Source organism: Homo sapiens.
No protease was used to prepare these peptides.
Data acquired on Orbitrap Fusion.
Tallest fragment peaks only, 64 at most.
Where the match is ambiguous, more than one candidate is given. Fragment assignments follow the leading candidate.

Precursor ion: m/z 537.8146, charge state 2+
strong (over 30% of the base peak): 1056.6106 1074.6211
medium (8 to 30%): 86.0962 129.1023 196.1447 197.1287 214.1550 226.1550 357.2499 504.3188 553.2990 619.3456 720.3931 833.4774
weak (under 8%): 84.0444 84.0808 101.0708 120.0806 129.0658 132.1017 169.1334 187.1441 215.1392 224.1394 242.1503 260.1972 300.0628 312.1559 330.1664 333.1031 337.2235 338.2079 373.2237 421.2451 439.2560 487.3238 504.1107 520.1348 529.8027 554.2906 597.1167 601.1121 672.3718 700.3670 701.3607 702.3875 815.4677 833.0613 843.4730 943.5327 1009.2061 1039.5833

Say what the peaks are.
y1: 132.1017
y2: 260.1972
y3: 357.2499
y4: 504.3188
y5: 619.3456
y6: 720.3931
y7: 833.4774
b2: 242.1503
b8: 943.5327
y6-H2O: 702.3875
y7-H2O: 815.4677
b2-H2O: 224.1394
b3-H2O: 337.2235
b3-NH3: 338.2079
b4-NH3: 439.2560
b5-H2O: 553.2990
b6-H2O: 700.3670
a1: 101.0708
a2: 214.1550
precursor: 1074.6211
internal LTD-H2O: 312.1559
internal LTD: 330.1664
internal FPK: 373.2237
imm(Q-NH3): 84.0444
imm(K-NH3): 84.0808
imm(L/I): 86.0962
imm(F): 120.0806

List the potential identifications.
QILTDFPKL
Estimated confidence: almost certain
Could also be: none

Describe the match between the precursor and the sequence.
The calculated m/z comes out at 537.8133, for an error of +2.4 ppm.

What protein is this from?
GTP-binding protein 4 (GTPBP4, Q9BZE4), residues 64 to 72.

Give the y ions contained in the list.
y1, y2, y3, y4, y5, y6 and y7.